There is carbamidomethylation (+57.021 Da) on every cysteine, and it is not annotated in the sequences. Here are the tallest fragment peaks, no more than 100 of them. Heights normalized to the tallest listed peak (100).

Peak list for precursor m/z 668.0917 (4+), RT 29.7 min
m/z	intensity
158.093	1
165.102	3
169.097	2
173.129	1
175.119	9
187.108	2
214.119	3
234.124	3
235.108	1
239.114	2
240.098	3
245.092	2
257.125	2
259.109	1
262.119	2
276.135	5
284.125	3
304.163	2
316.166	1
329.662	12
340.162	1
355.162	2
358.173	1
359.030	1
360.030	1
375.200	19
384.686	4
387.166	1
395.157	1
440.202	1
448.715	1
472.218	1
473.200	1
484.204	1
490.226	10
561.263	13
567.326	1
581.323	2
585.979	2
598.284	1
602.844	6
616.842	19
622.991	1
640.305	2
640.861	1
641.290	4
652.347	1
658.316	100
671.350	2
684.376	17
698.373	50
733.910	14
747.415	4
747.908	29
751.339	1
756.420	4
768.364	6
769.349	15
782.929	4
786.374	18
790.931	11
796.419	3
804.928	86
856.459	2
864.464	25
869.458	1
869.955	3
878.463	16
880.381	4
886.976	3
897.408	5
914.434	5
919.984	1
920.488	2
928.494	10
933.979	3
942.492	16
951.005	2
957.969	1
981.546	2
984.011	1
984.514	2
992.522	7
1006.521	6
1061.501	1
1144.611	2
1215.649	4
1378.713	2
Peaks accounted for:
ion	m/z
y(1)-NH3	158.093
int(PA)	169.097
y(1)	175.119
a(2)	187.108
int(VN)	214.119
int(NF-CO)	234.124
int(YA)	235.108
int(QQ)	257.125
int(NF)	262.119
int(FQ)	276.135
int(PAD)	284.125
y(2)	304.163
y(6)^2	329.662
int(PADA)	355.162
y(3)-NH3	358.173
y(3)	375.200
y(7)-H2O^2	384.686
y(8)-H2O^2	448.715
y(4)-H2O	472.218
y(4)-NH3	473.200
int(PADAE)	484.204
y(4)	490.226
y(5)	561.263
b(5)-H2O	567.326
b(10)^2	581.323
b(15)^3	585.979
b(11)^2	616.842
y(6)-H2O	640.305
y(6)-NH3	641.290
y(6)	658.316
b(17)^3	671.350
b(12)^2	698.373
b(13)^2	747.908
y(7)-H2O	768.364
y(7)-NH3	769.349
y(7)	786.374
b(14)-NH3^2	796.419
b(14)^2	804.928
b(15)-H2O^2	869.458
b(15)-NH3^2	869.955
b(15)^2	878.463
y(8)-NH3	897.408
y(8)	914.434
b(16)-NH3^2	933.979
b(16)^2	942.492
b(9)-NH3	981.546
b(17)^2	1006.521
y(9)	1061.501
b(10)-NH3	1144.611
b(11)-NH3	1215.649
b(12)-NH3	1378.713
Possible peptides: {"DVITRRSLGYAYVNFQQPADAER": "almost certain"}
Mods: none | Formula: C117H181N35O37 | Theoretical neutral mass: 2668.3358 Da | Precursor mass error: +0.7 ppm | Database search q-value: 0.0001 | Protein match: Polyadenylate-binding protein (pAbp, P21187) | Residues: 36-58 | Taxon: Drosophila melanogaster | Observed mass: 2668.338 Da | Residues whose order the peaks leave open: D1-Y10

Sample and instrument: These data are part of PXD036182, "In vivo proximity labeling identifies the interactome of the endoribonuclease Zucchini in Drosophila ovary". The sample was sourced from Drosophila melanogaster. Recorded for this sample: material: ovary; genotype: transgenic Zucchini-TurboID; treatment: bait: Zucchini-TurboID; extract: streptavidin-enriched biotinylated peptides. Digestion protease: trypsin. How were the spectra acquired? On Orbitrap Eclipse, using HCD.